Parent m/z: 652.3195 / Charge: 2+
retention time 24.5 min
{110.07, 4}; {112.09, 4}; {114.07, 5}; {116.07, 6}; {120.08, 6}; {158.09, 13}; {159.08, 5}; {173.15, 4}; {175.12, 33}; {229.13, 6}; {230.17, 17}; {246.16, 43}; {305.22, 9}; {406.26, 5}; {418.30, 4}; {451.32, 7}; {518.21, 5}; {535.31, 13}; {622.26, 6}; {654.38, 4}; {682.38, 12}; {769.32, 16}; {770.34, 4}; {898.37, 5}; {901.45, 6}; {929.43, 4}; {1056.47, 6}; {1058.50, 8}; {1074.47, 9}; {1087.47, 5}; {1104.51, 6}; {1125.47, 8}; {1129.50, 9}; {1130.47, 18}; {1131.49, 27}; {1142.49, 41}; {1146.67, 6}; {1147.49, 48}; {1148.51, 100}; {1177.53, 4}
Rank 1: (+304.21)-TEFSC(+57.02)EAR
Estimated confidence: 0.99
Formula: C48[13C]7H87N13[15N]2O19S | Protein: Tyrosine-protein kinase receptor TYRO3 (Tyro3, P55144) | Protein's organism: Mus musculus | Observed mass: 1302.624 Da
Fragment matches: 175.12 [y1], 246.16 [y2], 622.26 [y5], 769.32 [y6], 898.37 [y7], 406.26 [b1], 535.31 [b2], 682.38 [b3], 929.43 [b5], 1058.50 [b6], 1129.50 [b7], 158.09 [y1-NH3], 229.13 [y2-NH3], 518.21 [y4-NH3], 654.38 [a3], 112.09 [imm(R-NH3)], 120.08 [imm(F)], 305.22 [whole tag]

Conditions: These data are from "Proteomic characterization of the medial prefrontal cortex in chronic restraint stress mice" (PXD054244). The origin of the sample is Mus musculus. Medial prefrontal cortex lysed in SDS buffer with protease inhibitors, reduced with DTT, alkylated with iodoacetamide, acetone precipitated, digested, TMT labelled; LC-MS/MS on Orbitrap Fusion Lumos. Experimental condition: material: medial prefrontal cortex. Enzyme used for proteolysis: trypsin. MS used: Orbitrap Fusion Lumos.